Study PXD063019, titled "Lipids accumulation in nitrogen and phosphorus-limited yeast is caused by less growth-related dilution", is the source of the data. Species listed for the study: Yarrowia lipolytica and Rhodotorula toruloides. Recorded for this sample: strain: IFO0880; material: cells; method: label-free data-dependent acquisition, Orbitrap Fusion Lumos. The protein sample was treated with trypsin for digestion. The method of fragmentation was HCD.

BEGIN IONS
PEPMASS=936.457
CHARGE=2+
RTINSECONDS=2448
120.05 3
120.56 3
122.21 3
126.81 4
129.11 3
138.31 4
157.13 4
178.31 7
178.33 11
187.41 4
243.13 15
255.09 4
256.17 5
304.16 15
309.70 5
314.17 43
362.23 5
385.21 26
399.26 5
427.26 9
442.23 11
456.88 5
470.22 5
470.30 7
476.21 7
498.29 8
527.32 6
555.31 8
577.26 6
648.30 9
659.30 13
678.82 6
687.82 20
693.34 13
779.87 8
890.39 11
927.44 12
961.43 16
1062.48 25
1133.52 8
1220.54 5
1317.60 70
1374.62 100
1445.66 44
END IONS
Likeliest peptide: IEALAGPSATANQATGDER [99%]
Modified residues: none; Theoretical neutral mass: 1870.9021 Da; Matched intensity: 85%; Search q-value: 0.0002; Observed mass: 1870.899 Da
Fragment annotation: 129.11 is Imm-R; 243.13 is b2; 256.17 is internal ALA; 304.16 is y2; 314.17 is b3; 385.21 is internal EALA; 399.26 is a4; 427.26 is b4; 470.30 is a5; 476.21 is y4; 498.29 is b5; 527.32 is a6; 555.31 is b6; 577.26 is y5; 648.30 is y6; 659.30 is y13²⁺; 678.82 is y14-H2O²⁺; 687.82 is y14²⁺; 779.87 is y16²⁺; 890.39 is y8; 927.44 is p-H2O²⁺; 961.43 is y9; 1062.48 is y10; 1133.52 is y11; 1220.54 is y12; 1317.60 is y13; 1374.62 is y14; 1445.66 is y15